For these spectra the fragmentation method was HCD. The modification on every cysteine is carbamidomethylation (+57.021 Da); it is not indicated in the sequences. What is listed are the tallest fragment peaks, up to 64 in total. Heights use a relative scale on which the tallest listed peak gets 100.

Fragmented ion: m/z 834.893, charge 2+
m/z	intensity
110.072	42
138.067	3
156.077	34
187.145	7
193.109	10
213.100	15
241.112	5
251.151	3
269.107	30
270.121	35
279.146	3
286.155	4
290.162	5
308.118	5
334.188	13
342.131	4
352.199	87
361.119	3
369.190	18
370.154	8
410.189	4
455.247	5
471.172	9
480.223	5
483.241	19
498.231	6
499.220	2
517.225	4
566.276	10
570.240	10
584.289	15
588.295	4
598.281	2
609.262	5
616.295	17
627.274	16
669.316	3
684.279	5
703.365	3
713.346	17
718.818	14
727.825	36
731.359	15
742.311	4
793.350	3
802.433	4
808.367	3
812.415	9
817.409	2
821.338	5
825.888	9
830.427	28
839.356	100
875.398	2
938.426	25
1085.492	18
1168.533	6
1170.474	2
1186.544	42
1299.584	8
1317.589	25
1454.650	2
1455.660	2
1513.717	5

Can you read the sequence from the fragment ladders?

The precursor ion at m/z 834.893 carries charge 2+, so its neutral mass is 1667.771 Da.

y series from the C-terminal end, starting value H2O + H+ (19.018):
y1 156.077: +137.059 = H
y2 213.100: +57.023 = G
y3 270.121: +57.021 = G
y4 369.190: +99.069 = V
y5 498.231: +129.041 = E
y6 627.274: +129.043 = E
y7 742.311: +115.037 = D
y8 839.356: +97.045 = P
y9 938.426: +99.070 = V
y10 1085.492: +147.066 = F
y11 1186.544: +101.052 = T
y12 1317.589: +131.045 = M
y13 1454.650: +137.061 = H
Last y -> MH+ (whole peptide): 214.13 = a gap, perhaps L/I + T

b ladder (N-terminus first), start = proton (1.007):
b(n) 352.199: +351.192 = a gap (residues unknown)
b(n) 483.241: +131.042 = M
b(n) 584.289: +101.048 = T
b(n) 731.359: +147.070 = F
b(n) 830.427: +99.068 = V
b(n) 1513.717: +683.290 = a gap (residues unknown)
MH+ less water exceeds the last b ion by 137.05, corresponding to H

Reading, N- to C-terminus: (214.13 Da)HMTFVPDEEVGGH (unresolved stretches are given as masses).

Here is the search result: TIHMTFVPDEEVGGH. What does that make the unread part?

214.13: TI, 214.132 by calculation
Peptide mass: 1667.761 Da (calculated).

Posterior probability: 0.99
Ions assigned: y8 at 839.356, b3 at 352.199, immonium H at 110.072, y11 at 1186.544, y13^2 at 727.825, y3 at 270.121, y1 at 156.077, internal HM at 269.107, b7 at 830.427, y9 at 938.426, y12 at 1317.589, b4 at 483.241, y4 at 369.190, y10 at 1085.492, b6-H2O at 713.346, y6 at 627.274, b5 at 584.289, b6 at 731.359, y2 at 213.100, y13-H2O^2 at 718.818, b3-H2O at 334.188, internal PDEEV at 570.240, b5-H2O at 566.276, internal PDEE at 471.172, precursor-H2O^2 at 825.888, b7-H2O at 812.415, y12-H2O at 1299.584, internal HMT at 370.154, a2 at 187.145, y5 at 498.231, y11-H2O at 1168.533, y6-H2O at 609.262, y8-H2O at 821.338, a4 at 455.247, b14 at 1513.717, y5-H2O at 480.223, internal HM-CO at 241.112, a7 at 802.433, y7 at 742.311, internal HMTF at 517.225, internal PDE at 342.131, y1-H2O at 138.067, a6 at 703.365, internal IH at 251.151, y13 iso1 at 1455.660, y13 at 1454.650